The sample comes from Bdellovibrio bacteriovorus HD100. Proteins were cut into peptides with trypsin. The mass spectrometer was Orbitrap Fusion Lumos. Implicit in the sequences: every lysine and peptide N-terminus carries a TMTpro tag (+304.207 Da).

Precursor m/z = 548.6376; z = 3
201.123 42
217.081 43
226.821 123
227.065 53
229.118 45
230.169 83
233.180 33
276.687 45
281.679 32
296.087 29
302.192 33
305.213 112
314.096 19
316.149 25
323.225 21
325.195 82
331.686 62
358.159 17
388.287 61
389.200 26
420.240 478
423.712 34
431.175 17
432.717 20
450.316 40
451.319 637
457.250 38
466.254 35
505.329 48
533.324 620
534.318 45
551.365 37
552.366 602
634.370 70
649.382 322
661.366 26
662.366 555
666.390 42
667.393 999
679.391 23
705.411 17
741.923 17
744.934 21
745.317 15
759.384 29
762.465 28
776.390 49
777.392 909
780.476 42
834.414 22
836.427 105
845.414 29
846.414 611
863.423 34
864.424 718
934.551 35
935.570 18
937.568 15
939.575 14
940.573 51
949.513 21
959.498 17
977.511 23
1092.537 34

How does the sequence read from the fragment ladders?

The precursor at m/z 548.6376 with charge 3+ has a neutral mass of 1642.891 Da.

y ions in order from the C-terminus, measured from water plus a proton (19.018):
y1 451.319: +432.301 = K(+304.21)
y2 552.366: +101.047 = T
y3 667.393: +115.027 = D
y4 780.476: +113.083 = L/I
Taking the last y ion from MH+ leaves 863.42 = a gap of unknown composition

b series, read from the N-terminus, beginning at a proton (1.007):
b1 420.240: +419.233 = D with the terminal +304.21
b2 533.324: +113.084 = L/I
b3 662.366: +129.042 = E
b4 777.392: +115.026 = D
b5 864.424: +87.032 = S
b6 977.511: +113.087 = L/I
b7 1092.537: +115.026 = D
Step from the final b ion to the whole peptide (MH+ - H2O): 533.35 = possibly K(+304.21) + T

The matching peptide is DLEDSIDTK; 1642.891 Da is its calculated mass. These steps cannot tell L from I.

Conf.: 0.99
Labelled peaks: 201.123: internal-SI; 217.081: internal-DT; 229.118: internal-ID; 276.687: y(2) 2+; 305.213: tag ion; 316.149: internal-DSI; 325.195: y(3)-H2O 2+; 358.159: internal-LED; 420.240: b(1); 431.175: internal-DSID; 451.319: y(1); 505.329: a(2); 533.324: b(2); 552.366: y(2); 634.370: a(3); 649.382: y(3)-H2O; 662.366: b(3); 667.393: y(3); 759.384: b(4)-H2O; 762.465: y(4)-H2O; 777.392: b(4); 780.476: y(4); 836.427: a(5); 846.414: b(5)-H2O; 864.424: b(5); 949.513: a(6); 959.498: b(6)-H2O; 977.511: b(6); 1092.537: b(7)